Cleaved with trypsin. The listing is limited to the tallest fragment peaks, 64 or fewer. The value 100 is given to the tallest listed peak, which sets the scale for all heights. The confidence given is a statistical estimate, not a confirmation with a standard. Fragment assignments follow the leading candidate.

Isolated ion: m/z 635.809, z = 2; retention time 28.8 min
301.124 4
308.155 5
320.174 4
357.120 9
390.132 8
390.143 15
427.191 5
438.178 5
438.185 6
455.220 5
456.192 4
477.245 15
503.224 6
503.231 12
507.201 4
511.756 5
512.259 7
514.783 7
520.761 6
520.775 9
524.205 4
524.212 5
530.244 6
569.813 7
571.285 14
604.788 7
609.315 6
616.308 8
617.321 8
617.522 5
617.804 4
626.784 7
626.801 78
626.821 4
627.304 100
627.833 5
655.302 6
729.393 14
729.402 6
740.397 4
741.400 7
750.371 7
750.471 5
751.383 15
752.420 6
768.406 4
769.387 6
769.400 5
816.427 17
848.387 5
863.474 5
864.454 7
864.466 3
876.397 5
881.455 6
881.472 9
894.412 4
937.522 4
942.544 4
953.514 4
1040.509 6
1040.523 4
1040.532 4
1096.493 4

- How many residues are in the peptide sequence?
  Length: 10 residues.

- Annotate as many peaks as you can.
  390.143 y2 | 503.224 y3 | 616.308 y4 | 729.393 y5 | 816.427 y6 | 477.245 y7²⁺ | 1040.523 y8 | 520.761 y8²⁺ | 571.285 y9²⁺ | 655.302 b6 | 881.472 b8 | 511.756 y8-H2O²⁺ | 524.212 b5-H2O | 750.371 b7-H2O | 627.304 a6 | 626.801 precursor-H2O²⁺ | 357.120 internal LY(+79.97) | 512.259 y8-H2O²⁺ M+1

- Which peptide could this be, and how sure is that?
  - ETSHSLLLY(+79.97)K (confidence 99%)